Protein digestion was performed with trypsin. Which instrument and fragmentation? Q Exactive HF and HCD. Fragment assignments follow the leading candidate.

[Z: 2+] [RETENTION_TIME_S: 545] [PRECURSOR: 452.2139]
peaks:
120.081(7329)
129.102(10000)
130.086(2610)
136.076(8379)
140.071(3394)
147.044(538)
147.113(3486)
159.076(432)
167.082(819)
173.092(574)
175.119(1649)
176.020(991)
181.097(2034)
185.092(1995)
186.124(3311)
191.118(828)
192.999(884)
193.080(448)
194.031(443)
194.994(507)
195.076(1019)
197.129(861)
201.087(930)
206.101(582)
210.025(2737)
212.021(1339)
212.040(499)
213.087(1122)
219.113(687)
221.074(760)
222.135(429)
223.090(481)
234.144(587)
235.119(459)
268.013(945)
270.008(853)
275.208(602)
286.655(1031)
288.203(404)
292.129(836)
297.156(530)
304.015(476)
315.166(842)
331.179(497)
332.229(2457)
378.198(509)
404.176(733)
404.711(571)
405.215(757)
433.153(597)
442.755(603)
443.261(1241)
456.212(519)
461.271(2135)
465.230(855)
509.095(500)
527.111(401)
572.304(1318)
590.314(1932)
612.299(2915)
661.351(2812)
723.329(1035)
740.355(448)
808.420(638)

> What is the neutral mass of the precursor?
It is 902.413 Da, since (m/z − 1.00728) × 2 gives that value.

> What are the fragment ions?
y1 +K	147.113
y2 +S	234.144
y4 +GS	378.198
y5 +S	465.230
y6 +F	612.299
y7 +Q	740.355
b2 +YQ	292.129
y1-18	129.102
y1-17	130.086
y7-17	723.329
imm F	120.081
imm Y	136.076

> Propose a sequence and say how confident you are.
YQFSGSSK, probability 0.99

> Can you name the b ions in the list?
b2.

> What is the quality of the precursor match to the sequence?
Taking 452.2140 as the calculated m/z, the error equals -0.2 ppm.

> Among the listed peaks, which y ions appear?
y1, y2, y4, y5, y6 and y7.

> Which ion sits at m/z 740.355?
m/z 740.355 is due to y7, that is, the last 7 residues (QFSGSSK), charge 1+.